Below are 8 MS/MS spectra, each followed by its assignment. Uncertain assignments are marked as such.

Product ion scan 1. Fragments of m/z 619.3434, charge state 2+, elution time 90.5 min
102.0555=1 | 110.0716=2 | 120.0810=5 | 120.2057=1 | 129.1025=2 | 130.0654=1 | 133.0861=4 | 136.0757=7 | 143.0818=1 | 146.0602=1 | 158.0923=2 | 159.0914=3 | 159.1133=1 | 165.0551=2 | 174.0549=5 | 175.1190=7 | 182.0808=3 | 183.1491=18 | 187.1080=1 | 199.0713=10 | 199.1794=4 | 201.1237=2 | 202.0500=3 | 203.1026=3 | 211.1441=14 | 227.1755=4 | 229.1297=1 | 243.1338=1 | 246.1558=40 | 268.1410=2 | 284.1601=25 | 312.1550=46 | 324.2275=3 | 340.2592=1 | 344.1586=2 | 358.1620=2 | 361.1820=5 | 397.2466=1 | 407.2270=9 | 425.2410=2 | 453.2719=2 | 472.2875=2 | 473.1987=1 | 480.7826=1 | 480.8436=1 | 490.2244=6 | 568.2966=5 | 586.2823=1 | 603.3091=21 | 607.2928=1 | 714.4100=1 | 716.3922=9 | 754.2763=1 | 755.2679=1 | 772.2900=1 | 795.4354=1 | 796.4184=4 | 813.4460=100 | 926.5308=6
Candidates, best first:
- TN[Ammonia-loss]IIPIIEDAR [moderate]
Neutral mass: 1236.672 Da
Fragment annotation:
ion	m/z
imm(E)	102.0555
y1-17	158.0923
y1	175.1190
int. IP-28	183.1491
b2	199.0713
int. II-28	199.1794
int. IP	211.1441
int. II	227.1755
y2-17	229.1297
int. IE	243.1338
y2	246.1558
a3	284.1601
b3	312.1550
int. IIP	324.2275
y3-17	344.1586
int. IED	358.1620
y3	361.1820
a4	397.2466
y7^2	407.2270
b4	425.2410
int. PIIE	453.2719
y4-17	473.1987
y4	490.2244
int. PIIED	568.2966
y5-17	586.2823
y5	603.3091
y6	716.3922
y7-18	795.4354
y7-17	796.4184
y7	813.4460
y8	926.5308

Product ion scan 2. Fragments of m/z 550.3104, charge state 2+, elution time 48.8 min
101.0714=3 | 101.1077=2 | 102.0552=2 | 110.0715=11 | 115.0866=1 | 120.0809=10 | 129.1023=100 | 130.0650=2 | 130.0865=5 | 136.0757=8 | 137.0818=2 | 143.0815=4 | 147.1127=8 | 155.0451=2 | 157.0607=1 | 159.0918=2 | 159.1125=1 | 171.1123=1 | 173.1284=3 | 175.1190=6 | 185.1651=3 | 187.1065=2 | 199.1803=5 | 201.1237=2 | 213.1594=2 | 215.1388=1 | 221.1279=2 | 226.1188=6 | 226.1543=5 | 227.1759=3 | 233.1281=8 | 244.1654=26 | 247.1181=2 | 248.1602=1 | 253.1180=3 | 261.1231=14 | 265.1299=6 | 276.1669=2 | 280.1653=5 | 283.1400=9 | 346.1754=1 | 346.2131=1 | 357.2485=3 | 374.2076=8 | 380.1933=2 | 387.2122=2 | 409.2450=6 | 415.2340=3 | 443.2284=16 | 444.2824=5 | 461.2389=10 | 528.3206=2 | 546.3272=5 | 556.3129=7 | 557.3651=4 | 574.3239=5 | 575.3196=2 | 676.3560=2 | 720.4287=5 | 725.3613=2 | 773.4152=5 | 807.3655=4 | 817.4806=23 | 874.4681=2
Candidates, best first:
- GN[Ammonia-loss]KPYISLPK [moderate]
Neutral mass: 1098.606 Da
Fragment annotation:
ion	m/z
imm(K)	101.1077
y1-18	129.1023
y1-17	130.0865
imm(Y)	136.0757
y1	147.1127
b2	155.0451
y2-18	226.1543
y2	244.1654
b3-18	265.1299
b3	283.1400
y3	357.2485
int. PYI	374.2076
b4	380.1933
y7^2	409.2450
y4	444.2824
int. PYIS	461.2389
y5	557.3651
int. PYISL	574.3239
y6	720.4287
b7-18	725.3613
y7	817.4806

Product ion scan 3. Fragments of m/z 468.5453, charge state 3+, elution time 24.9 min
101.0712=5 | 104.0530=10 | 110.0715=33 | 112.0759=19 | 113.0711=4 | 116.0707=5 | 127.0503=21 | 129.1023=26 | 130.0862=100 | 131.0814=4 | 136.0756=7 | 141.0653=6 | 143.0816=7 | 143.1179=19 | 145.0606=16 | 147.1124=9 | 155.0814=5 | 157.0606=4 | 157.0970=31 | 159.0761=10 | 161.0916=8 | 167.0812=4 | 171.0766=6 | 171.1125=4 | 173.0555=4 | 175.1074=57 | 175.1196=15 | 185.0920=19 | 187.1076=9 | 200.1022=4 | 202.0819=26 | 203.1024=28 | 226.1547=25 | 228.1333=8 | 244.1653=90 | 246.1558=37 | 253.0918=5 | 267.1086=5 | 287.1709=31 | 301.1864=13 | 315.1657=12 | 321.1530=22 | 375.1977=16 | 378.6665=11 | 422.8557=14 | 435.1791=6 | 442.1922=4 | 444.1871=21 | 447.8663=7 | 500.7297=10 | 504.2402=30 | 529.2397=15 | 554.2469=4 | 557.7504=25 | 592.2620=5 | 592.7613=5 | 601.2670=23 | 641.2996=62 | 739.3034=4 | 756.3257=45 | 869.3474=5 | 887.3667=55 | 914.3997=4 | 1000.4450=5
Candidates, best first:
- TTSGGIMDHEEAR [very high]
Molecular formula: C55H90N18O23S
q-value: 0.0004
Neutral mass: 1402.614 Da
Residues the ladder does not order: none
Fragment annotation:
ion	m/z
imm(M)	104.0530
imm(H)	110.0715
int. SG-18	127.0503
int. GI-28	143.1179
int. SG	145.0606
int. GI	171.1125
a2	175.1074
y1	175.1196
b2-18	185.0920
int. SGG	202.0819
b2	203.1024
int. GGI	228.1333
y2	246.1558
int. DH	253.0918
int. HE	267.1086
int. SGGI	315.1657
y5^2	321.1530
y3	375.1977
y6^2	378.6665
y7-18^2	435.1791
y7^2	444.1871
y8^2	500.7297
y4	504.2402
y9^2	529.2397
y10^2	557.7504
y11-18^2	592.2620
y11-18^2 M+1	592.7613
y11^2	601.2670
y5	641.2996
y6-17	739.3034
y6	756.3257
y7	887.3667
y8	1000.4450

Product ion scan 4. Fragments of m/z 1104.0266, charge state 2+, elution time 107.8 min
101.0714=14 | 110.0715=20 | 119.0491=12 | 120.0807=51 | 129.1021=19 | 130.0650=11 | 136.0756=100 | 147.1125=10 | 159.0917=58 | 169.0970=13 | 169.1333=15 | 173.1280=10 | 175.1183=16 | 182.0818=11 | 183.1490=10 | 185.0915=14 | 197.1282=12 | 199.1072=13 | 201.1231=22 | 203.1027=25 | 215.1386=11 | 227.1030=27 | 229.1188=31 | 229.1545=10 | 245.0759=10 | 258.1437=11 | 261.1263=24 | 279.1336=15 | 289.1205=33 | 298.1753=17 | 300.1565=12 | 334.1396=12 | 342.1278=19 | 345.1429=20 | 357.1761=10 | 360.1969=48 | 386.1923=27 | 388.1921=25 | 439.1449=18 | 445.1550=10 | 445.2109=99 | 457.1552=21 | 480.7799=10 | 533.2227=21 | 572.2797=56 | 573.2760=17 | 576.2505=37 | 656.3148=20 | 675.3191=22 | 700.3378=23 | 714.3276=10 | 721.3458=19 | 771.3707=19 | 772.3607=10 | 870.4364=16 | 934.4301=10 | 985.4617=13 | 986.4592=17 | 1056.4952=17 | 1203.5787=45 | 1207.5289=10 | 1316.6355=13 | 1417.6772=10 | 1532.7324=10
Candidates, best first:
- [Formyl]-M[Oxidation]LVGMVDTIFADVAQPDQGR [high]
Molecular formula: C94H151N25O32S2
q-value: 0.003
Neutral mass: 2206.039 Da
Residues the ladder does not order: M1-L2, D7-T8, P16-D17, Q18-G19
Fragment annotation:
ion	m/z
imm(Q)	101.0714
imm(F)	120.0807
y1	175.1183
int. TI-18	197.1282
int. TI	215.1386
a2	261.1263
b2	289.1205
int. FAD	334.1396
int. ADVA	357.1761
y3	360.1969
b3	388.1921
b4	445.2109
y5	572.2797
b5	576.2505
b6	675.3191
y6	700.3378
y7	771.3707
y8	870.4364
y9	985.4617
b9-18	986.4592
y10	1056.4952
y11	1203.5787
y12	1316.6355
y14	1532.7324

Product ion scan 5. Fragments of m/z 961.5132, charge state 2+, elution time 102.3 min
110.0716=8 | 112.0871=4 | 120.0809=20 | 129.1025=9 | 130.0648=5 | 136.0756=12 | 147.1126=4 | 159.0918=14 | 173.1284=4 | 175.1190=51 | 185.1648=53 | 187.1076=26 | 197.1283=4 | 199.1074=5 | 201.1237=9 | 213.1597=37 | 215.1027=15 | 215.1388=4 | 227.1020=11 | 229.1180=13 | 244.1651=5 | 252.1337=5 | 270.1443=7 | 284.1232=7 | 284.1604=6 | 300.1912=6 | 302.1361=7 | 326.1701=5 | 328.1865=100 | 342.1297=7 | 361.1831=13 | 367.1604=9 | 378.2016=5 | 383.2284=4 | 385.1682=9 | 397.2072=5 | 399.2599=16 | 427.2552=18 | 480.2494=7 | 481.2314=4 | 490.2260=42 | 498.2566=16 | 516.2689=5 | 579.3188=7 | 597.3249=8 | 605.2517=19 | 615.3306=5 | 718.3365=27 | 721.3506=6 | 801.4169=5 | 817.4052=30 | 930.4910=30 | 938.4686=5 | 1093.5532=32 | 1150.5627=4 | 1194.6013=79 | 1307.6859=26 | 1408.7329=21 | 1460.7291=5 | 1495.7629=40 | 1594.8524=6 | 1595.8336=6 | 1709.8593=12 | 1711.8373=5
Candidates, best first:
- VIDVSTITYLVLDEADR [very high]
Molecular formula: C85H140N20O30
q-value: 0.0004
Neutral mass: 1921.012 Da
Residues the ladder does not order: V1-I2, A15-D16
Fragment annotation:
ion	m/z
imm(R-17)	112.0871
imm(Y)	136.0756
y1	175.1190
a2	185.1648
int. VS	187.1076
int. TI-18	197.1283
int. ID-28	201.1237
b2	213.1597
int. DV	215.1027
int. TI	215.1388
int. ID	229.1180
int. DVS-18	284.1232
a3	300.1912
int. DVS	302.1361
b3	328.1865
y3	361.1831
int. ITY	378.2016
a4	399.2599
b4	427.2552
y4	490.2260
b6-18	597.3249
y5	605.2517
b6	615.3306
y6	718.3365
y7	817.4052
y8	930.4910
y9	1093.5532
y10	1194.6013
y11	1307.6859
y12	1408.7329
y13	1495.7629
y15	1709.8593

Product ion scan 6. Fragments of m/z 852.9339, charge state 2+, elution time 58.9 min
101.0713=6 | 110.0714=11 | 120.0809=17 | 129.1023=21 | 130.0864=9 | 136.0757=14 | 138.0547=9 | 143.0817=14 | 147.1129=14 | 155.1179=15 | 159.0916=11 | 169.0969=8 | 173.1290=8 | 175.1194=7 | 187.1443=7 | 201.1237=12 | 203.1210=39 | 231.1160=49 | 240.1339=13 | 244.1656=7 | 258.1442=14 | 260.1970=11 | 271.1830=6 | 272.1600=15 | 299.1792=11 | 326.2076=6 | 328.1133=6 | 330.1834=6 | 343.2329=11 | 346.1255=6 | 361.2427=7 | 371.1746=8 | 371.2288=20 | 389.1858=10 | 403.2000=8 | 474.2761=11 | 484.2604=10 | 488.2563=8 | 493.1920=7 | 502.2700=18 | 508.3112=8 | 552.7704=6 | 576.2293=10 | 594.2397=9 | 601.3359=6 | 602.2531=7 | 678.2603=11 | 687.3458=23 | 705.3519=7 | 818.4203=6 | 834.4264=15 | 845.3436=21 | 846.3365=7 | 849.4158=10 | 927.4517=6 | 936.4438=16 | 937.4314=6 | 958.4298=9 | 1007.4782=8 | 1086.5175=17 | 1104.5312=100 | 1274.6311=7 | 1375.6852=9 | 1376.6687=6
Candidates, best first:
- VMVTGLPASGSW[Oxidation]QDLK [moderate]
Neutral mass: 1703.853 Da
Fragment annotation:
ion	m/z
imm(Q)	101.0713
y1-18	129.1023
y1-17	130.0864
y1	147.1129
imm(W)	159.0916
int. PA	169.0969
int. VT-28	173.1290
int. VT	201.1237
a2	203.1210
b2	231.1160
int. VTG-18	240.1339
int. VTG	258.1442
y2	260.1970
int. TGL	272.1600
b3	330.1834
int. VTGL	371.2288
int. MVTG	389.1858
b5	488.2563
y10^2	552.7704
b6	601.3359
int. PASGSW[Oxidation]	602.2531
y5-18	687.3458
y5	705.3519
y7	849.4158
y8	936.4438
y9	1007.4782
y10-18	1086.5175
y10	1104.5312
y12	1274.6311
y13	1375.6852

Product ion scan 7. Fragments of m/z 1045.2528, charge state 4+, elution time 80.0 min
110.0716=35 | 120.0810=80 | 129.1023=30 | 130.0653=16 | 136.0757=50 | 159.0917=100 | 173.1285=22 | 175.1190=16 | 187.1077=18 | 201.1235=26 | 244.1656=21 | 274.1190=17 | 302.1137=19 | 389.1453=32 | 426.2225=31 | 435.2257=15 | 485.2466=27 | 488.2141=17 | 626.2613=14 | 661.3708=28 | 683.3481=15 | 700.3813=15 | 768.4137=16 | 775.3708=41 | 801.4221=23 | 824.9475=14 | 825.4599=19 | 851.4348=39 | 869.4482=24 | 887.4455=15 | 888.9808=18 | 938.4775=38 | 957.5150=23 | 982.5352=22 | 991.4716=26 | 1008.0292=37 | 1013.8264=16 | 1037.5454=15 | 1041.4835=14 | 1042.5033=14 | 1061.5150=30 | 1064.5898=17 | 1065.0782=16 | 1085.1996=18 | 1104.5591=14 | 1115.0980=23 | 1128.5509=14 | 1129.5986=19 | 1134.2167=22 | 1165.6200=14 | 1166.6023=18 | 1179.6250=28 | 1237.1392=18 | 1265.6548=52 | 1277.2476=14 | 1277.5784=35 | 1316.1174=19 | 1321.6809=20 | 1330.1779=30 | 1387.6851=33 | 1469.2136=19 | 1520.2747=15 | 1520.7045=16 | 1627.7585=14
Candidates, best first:
- VSWDSSIFAGSTYDEGDETITHQIVDRPSITTQYISR with an M+3 precursor [very high]
Molecular formula: C182H276N48O65
Neutral mass: 4176.982 Da (M+3 peak)
Residues the ladder does not order: V1-S2, W3-D4, S5-I7, S11-T12, V25-D26, P28-S36
Fragment annotation:
ion	m/z
imm(H)	110.0716
imm(F)	120.0810
imm(Y)	136.0757
imm(W)	159.0917
int. SI-28	173.1285
y1	175.1190
b2	187.1077
int. SI	201.1235
int. SW	274.1190
int. WD	302.1137
int. SWD	389.1453
y7-17^2	426.2225
int. SSIF	435.2257
b4	488.2141
y11^2	661.3708
y13^2	768.4137
b7	775.3708
y14^2	824.9475
y7-17	851.4348
y15^2	888.9808
y16^2	957.5150
y17^2	1008.0292
y27^3	1042.5033
y28^3	1061.5150
y18^2	1064.5898
y29^3	1085.1996
y19^2	1115.0980
y30^3	1134.2167
y10	1165.6200
y20^2	1179.6250
y21^2	1237.1392
y22^2	1265.6548
y23^2	1330.1779
y24^2	1387.6851
y25^2	1469.2136

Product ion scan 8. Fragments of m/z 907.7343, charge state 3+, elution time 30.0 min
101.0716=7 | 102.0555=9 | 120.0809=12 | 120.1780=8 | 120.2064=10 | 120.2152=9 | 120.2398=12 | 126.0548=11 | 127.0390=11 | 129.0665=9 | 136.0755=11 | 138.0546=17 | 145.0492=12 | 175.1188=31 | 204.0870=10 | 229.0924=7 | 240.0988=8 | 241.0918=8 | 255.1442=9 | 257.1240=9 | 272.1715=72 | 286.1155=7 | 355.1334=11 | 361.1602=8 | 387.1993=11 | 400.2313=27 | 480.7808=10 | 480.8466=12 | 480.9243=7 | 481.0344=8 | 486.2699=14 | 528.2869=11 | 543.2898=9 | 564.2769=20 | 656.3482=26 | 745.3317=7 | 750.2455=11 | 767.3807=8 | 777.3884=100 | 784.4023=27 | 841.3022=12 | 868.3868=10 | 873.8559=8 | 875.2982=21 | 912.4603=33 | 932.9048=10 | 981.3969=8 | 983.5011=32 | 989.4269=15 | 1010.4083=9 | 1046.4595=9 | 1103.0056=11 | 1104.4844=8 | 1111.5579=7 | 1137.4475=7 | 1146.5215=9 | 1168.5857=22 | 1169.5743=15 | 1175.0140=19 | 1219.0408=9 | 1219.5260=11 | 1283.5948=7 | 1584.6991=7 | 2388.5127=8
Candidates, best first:
- GGGGGSGSNLNEQTAEDGQAQQQQQPR and a sodium ion in place of a proton (+21.982 Da), position not fixed by the fragments [high]
Neutral mass: 2720.181 Da
Fragment annotation:
ion	m/z
imm(Q)	101.0716
imm(E)	102.0555
y1	175.1188
b4	229.0924
y2-17	255.1442
int. QQ	257.1240
y2	272.1715
b5	286.1155
b6-18	355.1334
y3	400.2313
y4	528.2869
y5	656.3482
y6-17	767.3807
y6	784.4023
y7	912.4603
y8	983.5011
y17^2	989.4269
y19^2	1103.0056
y9	1111.5579
b13	1137.4475
y20^2	1146.5215
y10	1168.5857
y21^2	1175.0140
y11	1283.5948

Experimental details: The sample analysed here came from Drosophila melanogaster. Proteins were proteolysed with trypsin. MS instrument: Q Exactive | fragmentation: HCD.